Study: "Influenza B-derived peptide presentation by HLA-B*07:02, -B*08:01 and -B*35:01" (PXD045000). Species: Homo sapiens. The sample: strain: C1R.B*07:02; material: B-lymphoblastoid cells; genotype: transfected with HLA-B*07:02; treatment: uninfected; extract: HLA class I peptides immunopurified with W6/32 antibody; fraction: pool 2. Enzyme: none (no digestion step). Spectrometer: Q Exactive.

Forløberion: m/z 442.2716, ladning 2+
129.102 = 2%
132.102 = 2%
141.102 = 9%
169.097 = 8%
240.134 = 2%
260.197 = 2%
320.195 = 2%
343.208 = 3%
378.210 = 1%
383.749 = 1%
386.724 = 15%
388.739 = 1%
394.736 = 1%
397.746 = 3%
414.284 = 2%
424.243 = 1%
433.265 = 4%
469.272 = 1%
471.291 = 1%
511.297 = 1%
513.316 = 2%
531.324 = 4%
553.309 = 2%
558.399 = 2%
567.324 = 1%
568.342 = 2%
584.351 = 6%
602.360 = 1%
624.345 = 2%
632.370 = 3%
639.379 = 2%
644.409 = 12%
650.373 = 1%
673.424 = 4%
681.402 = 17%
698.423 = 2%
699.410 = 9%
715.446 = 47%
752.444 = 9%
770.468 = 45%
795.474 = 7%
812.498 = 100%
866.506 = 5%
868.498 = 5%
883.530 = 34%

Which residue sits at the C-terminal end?
The residue is leucine or isoleucine (L/I).

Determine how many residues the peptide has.
Residues: 8.

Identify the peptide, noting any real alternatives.
APAIRDKL (0.99)

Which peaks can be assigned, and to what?
132.102 = y1; 141.102 = a2; 169.097 = b2; 240.134 = b3; 260.197 = y2; 397.746 = y7-18^2; 433.265 = precursor-18^2; 513.316 = y4-18; 531.324 = y4; 553.309 = int PAIRD; 624.345 = b6; 644.409 = y5; 681.402 = int PAIRDK; 698.423 = y6-17; 715.446 = y6; 752.444 = b7; 795.474 = y7-17; 812.498 = y7; 883.530 = precursor

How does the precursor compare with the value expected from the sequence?
The theoretical value, m/z 442.2716, yields a relative error of -0.1 ppm.